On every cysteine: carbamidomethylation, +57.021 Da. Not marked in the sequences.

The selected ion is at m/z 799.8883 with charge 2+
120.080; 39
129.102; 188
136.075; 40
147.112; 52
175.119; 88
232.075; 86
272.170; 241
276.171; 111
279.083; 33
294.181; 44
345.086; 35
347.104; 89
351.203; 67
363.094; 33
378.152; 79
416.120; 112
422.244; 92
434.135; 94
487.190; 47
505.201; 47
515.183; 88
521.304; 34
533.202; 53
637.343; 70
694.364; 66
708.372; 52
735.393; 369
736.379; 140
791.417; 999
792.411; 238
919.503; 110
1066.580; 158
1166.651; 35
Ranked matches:
* ACDSVFKPGPPGNPR (confidence 0.99)
Elemental formula: C69H107N21O21S | Mass error: -3.2 ppm | Backbone bonds with an ion: 10 of 14 | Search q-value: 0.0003
Peak annotations: 120.080 Imm-F, 175.119 y1+, 232.075 b2+, 272.170 y2+, 276.171 int(FK), 347.104 b3+, 416.120 b4-H2O+, 434.135 b4+, 533.202 b5+, 637.343 y6+, 694.364 y7+, 791.417 y8+, 919.503 y9+, 1066.580 y10+

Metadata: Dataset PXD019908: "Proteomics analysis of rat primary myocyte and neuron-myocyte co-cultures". The sample comes from Rattus norvegicus. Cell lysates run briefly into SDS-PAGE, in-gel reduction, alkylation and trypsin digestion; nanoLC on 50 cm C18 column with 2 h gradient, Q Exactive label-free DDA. Recorded for this sample: material: neonatal cardiomyocyte and sympathetic neuron co-culture cells; treatment: co-culture with sympathetic stellate neurons. Protein digestion was performed with trypsin. MS used: Q Exactive.